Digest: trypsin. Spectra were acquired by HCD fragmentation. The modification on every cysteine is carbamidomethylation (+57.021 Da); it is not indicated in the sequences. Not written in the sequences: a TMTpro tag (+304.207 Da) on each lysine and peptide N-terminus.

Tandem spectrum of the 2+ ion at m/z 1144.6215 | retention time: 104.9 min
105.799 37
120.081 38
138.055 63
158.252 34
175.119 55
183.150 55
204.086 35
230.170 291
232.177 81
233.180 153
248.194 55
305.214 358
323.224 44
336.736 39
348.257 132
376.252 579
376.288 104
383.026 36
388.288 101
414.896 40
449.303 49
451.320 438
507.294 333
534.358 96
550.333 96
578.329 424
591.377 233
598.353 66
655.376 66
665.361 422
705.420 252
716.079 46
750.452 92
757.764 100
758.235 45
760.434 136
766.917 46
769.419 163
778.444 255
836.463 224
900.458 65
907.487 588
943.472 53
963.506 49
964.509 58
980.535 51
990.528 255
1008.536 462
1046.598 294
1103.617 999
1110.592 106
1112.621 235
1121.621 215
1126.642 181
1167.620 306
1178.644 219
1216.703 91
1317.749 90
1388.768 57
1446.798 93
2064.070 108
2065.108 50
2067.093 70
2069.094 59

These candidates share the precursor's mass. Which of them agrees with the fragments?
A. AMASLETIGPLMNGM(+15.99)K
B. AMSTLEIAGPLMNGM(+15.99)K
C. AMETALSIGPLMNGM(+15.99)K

It's A: AMASLETIGPLMNGM(+15.99)K.

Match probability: 0.99
Assigned peaks:
| m/z | ion |
|---|---|
| 305.214 | cleaved tag |
| 348.257 | a1 |
| 376.252 | b1 |
| 451.320 | y1 |
| 507.294 | b2 |
| 534.358 | y2-CH4SO |
| 550.333 | a3 |
| 578.329 | b3 |
| 591.377 | y3-CH4SO |
| 598.353 | y2 |
| 655.376 | y3 |
| 665.361 | b4 |
| 705.420 | y4-CH4SO |
| 750.452 | a5 |
| 760.434 | b5-H2O |
| 769.419 | y4 |
| 778.444 | b5 |
| 836.463 | y5-CH4SO |
| 900.458 | y5 |
| 907.487 | b6 |
| 980.535 | a7 |
| 990.528 | b7-H2O |
| 1008.536 | b7 |
| 1046.598 | y7-CH4SO |
| 1103.617 | b8-H2O |
| 1110.592 | y7 |
| 1112.621 | parent-CH4SO++ |
| 1121.621 | b8 |
| 1167.620 | y8 |
| 1178.644 | b9 |
| 1216.703 | y9-CH4SO |
| 1317.749 | y10-CH4SO |
| 1388.768 | b11 |
| 1446.798 | y11-CH4SO |